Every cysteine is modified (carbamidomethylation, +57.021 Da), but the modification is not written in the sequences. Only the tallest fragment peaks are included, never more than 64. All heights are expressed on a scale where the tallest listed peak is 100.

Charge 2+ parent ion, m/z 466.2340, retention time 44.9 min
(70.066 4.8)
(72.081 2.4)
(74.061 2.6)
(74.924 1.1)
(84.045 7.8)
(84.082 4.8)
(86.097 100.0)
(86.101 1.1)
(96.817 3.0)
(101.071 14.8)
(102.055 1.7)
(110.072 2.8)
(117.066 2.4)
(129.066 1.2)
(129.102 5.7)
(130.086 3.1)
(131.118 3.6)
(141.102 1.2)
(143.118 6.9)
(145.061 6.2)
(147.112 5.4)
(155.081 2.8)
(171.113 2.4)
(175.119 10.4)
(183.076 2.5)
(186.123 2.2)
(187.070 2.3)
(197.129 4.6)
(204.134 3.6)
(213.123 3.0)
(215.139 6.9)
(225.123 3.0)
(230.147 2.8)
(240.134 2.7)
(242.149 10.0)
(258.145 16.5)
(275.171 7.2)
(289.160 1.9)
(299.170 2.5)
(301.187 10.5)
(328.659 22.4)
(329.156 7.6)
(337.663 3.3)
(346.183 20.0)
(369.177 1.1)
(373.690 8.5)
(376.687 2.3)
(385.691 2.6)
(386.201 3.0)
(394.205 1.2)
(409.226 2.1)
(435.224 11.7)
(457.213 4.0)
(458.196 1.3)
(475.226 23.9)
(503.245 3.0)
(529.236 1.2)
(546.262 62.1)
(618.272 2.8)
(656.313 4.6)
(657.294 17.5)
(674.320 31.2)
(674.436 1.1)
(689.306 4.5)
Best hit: SGLQAEGNR 99%
Modifications: none
Elemental formula: C36H62N14O15
Precursor mass error: +1.7 ppm
Intensity explained: 76%
Bond coverage: 7 of 8
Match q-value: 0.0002
Measured neutral mass: 930.453 Da
Fragment matches: {"84.05": "imm E-H2O", "86.10": "imm L/I", "101.07": "imm Q", "102.06": "imm E", "117.07": "a2", "143.12": "internal GL-CO", "145.06": "b2", "171.11": "internal GL", "175.12": "y1", "187.07": "internal EG", "230.15": "a3", "240.13": "b3-H2O", "242.15": "internal LQ", "258.15": "b3", "289.16": "y2", "299.17": "internal GLQ", "328.66": "y6-H2O(2+)", "329.16": "y3-NH3", "337.66": "y6(2+)", "346.18": "y3", "369.18": "b4-NH3", "385.69": "y7-NH3(2+)", "386.20": "b4", "394.21": "y7(2+)", "457.21": "y4-H2O", "458.20": "y4-NH3", "475.23": "y4", "529.24": "y5-NH3", "546.26": "y5", "656.31": "y6-H2O", "657.29": "y6-NH3", "674.32": "y6"}

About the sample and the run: Proteins were digested with trypsin. Note that the data were acquired on Q Exactive with HCD fragmentation.